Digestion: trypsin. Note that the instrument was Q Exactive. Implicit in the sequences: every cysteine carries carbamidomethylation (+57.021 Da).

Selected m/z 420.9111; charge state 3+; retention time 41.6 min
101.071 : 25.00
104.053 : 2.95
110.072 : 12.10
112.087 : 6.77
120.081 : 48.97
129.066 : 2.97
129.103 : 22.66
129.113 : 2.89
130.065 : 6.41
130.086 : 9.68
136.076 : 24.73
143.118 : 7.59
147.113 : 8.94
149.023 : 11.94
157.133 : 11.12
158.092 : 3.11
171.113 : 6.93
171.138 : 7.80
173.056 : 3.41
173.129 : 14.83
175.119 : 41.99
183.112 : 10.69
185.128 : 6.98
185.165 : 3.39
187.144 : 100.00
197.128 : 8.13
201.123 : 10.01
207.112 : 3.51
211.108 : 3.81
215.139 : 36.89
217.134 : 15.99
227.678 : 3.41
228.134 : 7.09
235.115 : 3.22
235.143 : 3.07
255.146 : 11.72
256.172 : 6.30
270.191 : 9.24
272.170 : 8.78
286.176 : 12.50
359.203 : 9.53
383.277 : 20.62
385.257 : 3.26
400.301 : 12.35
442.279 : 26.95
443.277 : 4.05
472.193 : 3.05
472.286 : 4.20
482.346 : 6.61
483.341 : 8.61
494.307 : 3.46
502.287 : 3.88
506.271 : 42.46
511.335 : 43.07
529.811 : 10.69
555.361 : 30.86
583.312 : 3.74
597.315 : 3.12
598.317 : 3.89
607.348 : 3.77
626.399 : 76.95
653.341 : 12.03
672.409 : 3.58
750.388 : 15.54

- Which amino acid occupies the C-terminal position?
  R = arginine.

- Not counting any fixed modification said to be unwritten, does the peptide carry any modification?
  No, nothing to report.

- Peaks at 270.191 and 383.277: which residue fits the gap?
  The residue mass of leucine or isoleucine (L/I) is 113.084, which matches the gap of 113.086.

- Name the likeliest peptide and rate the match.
  RILQPFFSPR (confident)

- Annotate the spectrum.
  101.071 [immonium Q] | 112.087 [immonium R-NH3] | 120.081 [immonium F] | 129.113 [a1] | 158.092 [y1-NH3] | 175.119 [y1] | 255.146 [y2-NH3] | 256.172 [b4^2] | 270.191 [b2] | 272.170 [y2] | 359.203 [y3] | 383.277 [b3] | 483.341 [a4] | 494.307 [b4-NH3] | 506.271 [y4] | 511.335 [b4] | 653.341 [y5] | 750.388 [y6]